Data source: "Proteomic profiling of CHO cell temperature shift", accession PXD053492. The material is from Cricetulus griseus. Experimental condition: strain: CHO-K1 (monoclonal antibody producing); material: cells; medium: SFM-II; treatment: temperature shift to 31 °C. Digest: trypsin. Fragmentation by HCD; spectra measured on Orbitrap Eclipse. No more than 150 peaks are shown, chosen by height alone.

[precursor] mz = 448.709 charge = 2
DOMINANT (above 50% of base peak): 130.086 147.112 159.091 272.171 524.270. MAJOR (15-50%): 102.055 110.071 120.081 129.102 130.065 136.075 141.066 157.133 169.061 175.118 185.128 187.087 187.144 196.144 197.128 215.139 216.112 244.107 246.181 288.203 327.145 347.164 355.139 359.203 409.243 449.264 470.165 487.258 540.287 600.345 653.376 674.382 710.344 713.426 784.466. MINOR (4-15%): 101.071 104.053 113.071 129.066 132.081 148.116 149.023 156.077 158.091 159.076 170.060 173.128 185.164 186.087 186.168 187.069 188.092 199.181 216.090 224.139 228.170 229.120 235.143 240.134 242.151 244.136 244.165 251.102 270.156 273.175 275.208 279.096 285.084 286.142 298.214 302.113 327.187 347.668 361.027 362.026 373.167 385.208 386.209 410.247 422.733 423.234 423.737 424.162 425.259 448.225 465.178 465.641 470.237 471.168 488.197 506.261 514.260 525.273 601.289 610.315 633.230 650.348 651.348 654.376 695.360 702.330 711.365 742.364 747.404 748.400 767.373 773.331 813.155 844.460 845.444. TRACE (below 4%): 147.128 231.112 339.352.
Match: EGWDYVK
How sure: 99%
Formula: C42H57N9O13; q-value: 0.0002; Residues whose order the peaks leave open: none
Peak assignments:
mz,ion
102.055,a1
129.102,y1-H2O
130.086,y1-NH3
136.075,immonium Y
147.112,y1
148.116,y1 13C
159.076,a2
159.091,immonium W
169.061,b2-H2O
187.069,b2
228.170,y2-H2O
246.181,y2
347.164,y5-NH3(2+)
347.668,y5-NH3(2+) 13C
355.139,b3-H2O
409.243,y3
410.247,y3 13C
465.178,int. WDY
470.165,b4-H2O
471.168,b4-H2O 13C
506.261,y4-H2O
524.270,y4
525.273,y4 13C
633.230,b5-H2O
710.344,y5
767.373,y6
Further peaks fit a co-eluting peptide: LALIQPSR/2 at m/z 449.28, with y1 175.118, b2 185.128, b3 298.214, y3 359.203, y4 487.258, y5 600.345, y6 713.426, y7 784.466